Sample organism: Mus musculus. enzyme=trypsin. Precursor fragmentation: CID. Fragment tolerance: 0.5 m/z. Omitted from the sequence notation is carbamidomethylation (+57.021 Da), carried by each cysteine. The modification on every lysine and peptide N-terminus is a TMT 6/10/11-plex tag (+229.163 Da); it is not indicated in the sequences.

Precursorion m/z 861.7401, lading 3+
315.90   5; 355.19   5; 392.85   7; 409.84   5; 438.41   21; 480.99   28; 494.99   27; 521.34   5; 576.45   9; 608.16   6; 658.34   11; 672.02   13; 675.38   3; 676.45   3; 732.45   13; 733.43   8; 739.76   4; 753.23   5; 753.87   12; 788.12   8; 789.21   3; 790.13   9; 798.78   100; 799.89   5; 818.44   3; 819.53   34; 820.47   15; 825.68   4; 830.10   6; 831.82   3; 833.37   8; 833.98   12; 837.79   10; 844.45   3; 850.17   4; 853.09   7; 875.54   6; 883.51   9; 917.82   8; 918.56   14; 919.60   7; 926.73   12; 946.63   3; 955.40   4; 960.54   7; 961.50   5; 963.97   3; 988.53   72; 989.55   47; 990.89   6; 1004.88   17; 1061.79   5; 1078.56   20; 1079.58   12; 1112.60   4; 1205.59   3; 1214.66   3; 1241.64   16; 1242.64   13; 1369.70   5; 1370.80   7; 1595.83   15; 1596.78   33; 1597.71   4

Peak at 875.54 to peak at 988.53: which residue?
The separation is 112.99, consistent with leucine or isoleucine (L/I) at residue mass 113.08.

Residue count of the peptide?
It contains 20 residues.

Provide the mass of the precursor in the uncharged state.
Applying (m/z − 1.00728) × 3 yields 2582.198 Da.

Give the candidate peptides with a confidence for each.
FGSHCGIPEQYCVSGVNTWR, probability 99%

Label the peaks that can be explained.
409.84 -> b5++, 438.41 -> b6++, 494.99 -> b7++, 521.34 -> b3, 576.45 -> y4, 658.34 -> b4, 672.02 -> b10++, 675.38 -> y5, 732.45 -> y6, 798.78 -> y13++, 818.44 -> b5, 819.53 -> y7, 820.47 -> y7 iso1, 833.37 -> b12++, 875.54 -> b6, 917.82 -> b14-H2O++ or b14-NH3++, 918.56 -> y8, 919.60 -> y8 iso1, 926.73 -> b14++, 960.54 -> a7, 988.53 -> b7, 989.55 -> b7 iso1, 1004.88 -> b16++, 1061.79 -> b17++, 1078.56 -> y9, 1079.58 -> y9 iso1, 1214.66 -> b9, 1241.64 -> y10, 1242.64 -> y10 iso1, 1369.70 -> y11, 1595.83 -> y13